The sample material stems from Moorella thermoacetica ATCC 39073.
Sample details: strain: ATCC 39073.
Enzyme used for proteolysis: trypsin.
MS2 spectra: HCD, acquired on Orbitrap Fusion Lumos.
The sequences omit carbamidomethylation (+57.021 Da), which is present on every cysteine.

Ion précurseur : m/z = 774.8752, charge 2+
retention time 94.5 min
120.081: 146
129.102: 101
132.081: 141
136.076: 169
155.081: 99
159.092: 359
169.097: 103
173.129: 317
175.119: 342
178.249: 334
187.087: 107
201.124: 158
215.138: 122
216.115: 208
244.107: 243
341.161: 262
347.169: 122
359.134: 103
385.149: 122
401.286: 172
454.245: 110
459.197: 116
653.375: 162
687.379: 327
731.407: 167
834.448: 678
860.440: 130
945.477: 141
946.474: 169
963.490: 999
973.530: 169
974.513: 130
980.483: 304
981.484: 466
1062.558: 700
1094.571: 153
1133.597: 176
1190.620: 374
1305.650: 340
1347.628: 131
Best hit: GWN(deam)GAVEFGNDLIR (prob. 99%)
Theoretical neutral mass: 1547.7369 Da
Error: -0.7 ppm
Matched intensity: 57%
Backbone bonds with an ion: 9 of 13
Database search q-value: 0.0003
Species: Moorella thermoacetica
Observed mass: 1547.736 Da
Peak identities: 120.081 [imm. F], 159.092 [imm. W], 175.119 [y1], 216.115 [a2], 244.107 [b2], 359.134 [b3], 401.286 [y3], 687.379 [y6], 834.448 [y7], 945.477 [y8-H2O], 946.474 [y8-H2O iso1], 963.490 [y8], 1062.558 [y9], 1133.597 [y10], 1190.620 [y11], 1305.650 [y12]